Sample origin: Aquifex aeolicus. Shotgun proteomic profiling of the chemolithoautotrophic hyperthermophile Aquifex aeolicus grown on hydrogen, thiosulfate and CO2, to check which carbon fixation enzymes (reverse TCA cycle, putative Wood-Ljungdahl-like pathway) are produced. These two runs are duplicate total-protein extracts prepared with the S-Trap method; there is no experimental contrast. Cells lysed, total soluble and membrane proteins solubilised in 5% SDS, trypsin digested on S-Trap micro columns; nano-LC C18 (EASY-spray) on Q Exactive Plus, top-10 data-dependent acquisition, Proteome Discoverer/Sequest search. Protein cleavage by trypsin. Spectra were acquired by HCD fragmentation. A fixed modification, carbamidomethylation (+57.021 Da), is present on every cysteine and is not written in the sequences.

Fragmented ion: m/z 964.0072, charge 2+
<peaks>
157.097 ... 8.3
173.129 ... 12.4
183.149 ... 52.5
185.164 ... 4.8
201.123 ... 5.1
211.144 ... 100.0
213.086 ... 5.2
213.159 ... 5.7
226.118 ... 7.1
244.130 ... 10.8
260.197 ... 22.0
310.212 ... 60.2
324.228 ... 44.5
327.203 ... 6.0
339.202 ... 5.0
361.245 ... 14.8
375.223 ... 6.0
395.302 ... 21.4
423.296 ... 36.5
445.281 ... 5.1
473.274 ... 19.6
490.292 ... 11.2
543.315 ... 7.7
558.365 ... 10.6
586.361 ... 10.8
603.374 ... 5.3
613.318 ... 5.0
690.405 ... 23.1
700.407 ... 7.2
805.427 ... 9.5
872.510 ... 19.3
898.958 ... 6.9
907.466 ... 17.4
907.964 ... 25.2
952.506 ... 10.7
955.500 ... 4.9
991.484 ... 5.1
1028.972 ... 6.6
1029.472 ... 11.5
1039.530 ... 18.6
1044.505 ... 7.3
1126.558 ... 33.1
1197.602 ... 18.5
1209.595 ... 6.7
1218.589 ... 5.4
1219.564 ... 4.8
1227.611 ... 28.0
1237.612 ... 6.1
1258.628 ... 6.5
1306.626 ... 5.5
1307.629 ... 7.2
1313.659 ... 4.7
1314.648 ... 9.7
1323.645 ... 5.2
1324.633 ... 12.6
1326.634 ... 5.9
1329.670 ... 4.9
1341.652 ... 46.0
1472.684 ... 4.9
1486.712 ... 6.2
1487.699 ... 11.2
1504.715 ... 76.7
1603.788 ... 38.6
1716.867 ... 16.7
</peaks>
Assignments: 173.129 = int SL-28 | 183.149 = a2 | 185.164 = int IV-28 | 201.123 = int SL | 211.144 = b2 | 213.159 = int IV | 260.197 = y2 | 310.212 = int PIV | 324.228 = b3 | 361.245 = y3 | 395.302 = a4 | 423.296 = b4 | 473.274 = int PIVY | 490.292 = y4 | 558.365 = a5 | 586.361 = b5 | 603.374 = y5 | 690.405 = y6 | 700.407 = b6 | 805.427 = y7 | 898.958 = y16-17^2 | 907.466 = y16^2 | 907.964 = y16^2 13C | 952.506 = y8 | 955.500 = prec-17^2 | 1039.530 = y9 | 1126.558 = y10 | 1209.595 = y11-18 | 1227.611 = y11 | 1237.612 = b11 | 1306.626 = b12-18 | 1307.629 = b12-17 | 1323.645 = y12-18 | 1324.633 = b12 | 1341.652 = y12 | 1486.712 = y13-18 | 1487.699 = y13-17 | 1504.715 = y13 | 1603.788 = y14 | 1716.867 = y15
Best hit: IPIVYNTSSFDSLETLK (firm)
Precursor mass error: +0.6 ppm
Explained intensity: 83%
Bonds covered: 15 of 16
Protein match: Radical SAM core domain-containing protein (aq_729, O66941)
Location: 189-205
Taxon: Aquifex aeolicus
Further peaks fit a co-eluting peptide: GVSIGGYGELHYINNPDNDPSSIIDLK [z=3] - 157.097 = b2 | 244.130 = b3 | 375.223 = y3 | 872.510 = y8 | 1313.659 = y12